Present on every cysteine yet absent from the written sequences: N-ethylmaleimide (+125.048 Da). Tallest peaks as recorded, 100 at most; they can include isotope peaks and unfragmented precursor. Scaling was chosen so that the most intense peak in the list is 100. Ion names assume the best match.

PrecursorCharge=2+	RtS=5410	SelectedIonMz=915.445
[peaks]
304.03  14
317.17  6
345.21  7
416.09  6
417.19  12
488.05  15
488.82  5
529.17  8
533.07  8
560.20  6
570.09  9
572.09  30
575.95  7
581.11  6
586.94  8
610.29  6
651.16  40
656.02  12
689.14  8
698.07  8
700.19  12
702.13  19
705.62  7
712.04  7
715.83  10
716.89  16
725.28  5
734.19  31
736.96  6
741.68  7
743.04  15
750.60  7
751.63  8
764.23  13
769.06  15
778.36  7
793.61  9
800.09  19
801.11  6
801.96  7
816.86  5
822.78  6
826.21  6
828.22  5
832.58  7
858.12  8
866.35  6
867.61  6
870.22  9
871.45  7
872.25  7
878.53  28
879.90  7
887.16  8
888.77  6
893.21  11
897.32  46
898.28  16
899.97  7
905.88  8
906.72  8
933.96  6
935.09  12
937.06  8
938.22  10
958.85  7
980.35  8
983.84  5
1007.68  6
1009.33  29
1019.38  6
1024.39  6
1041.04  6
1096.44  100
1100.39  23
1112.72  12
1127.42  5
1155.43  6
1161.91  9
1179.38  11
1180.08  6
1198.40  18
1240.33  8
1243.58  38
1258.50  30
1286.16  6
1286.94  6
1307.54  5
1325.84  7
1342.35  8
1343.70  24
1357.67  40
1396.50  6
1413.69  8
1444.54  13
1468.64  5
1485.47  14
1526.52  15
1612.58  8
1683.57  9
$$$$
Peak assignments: 304.03 -> y2 +ER; 417.19 -> y3 +I; 488.05 -> y4 +A; 651.16 -> y5 +Y; 764.23 -> y6 +I; 878.53 -> y7 +N; 1009.33 -> y8 +M; 1096.44 -> y9 +S; 1243.58 -> y10 +F; 1357.67 -> y11 +N; 1485.47 -> y12 +Q; 800.09 -> y13^2+ +I; 345.21 -> b4; 586.94 -> b6 +QN; 734.19 -> b7 +F; 1179.38 -> b11; 1342.35 -> b12 +Y; 1526.52 -> b14 +AI; 1468.64 -> y12-NH3; 570.09 -> b6-NH3; 935.09 -> b9-NH3; 1396.50 -> b13-NH3; 317.17 -> a4
Best candidate: SSGIQNFSMNIYAIER (prob. 99%)
Elemental formula: C79H124N22O26S
Monoisotopic mass: 1828.8778 Da
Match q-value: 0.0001

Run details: The digest was prepared with trypsin. Instrument = Orbitrap Fusion Lumos; fragmentation = CID. Fragment tolerance: 0.5 m/z.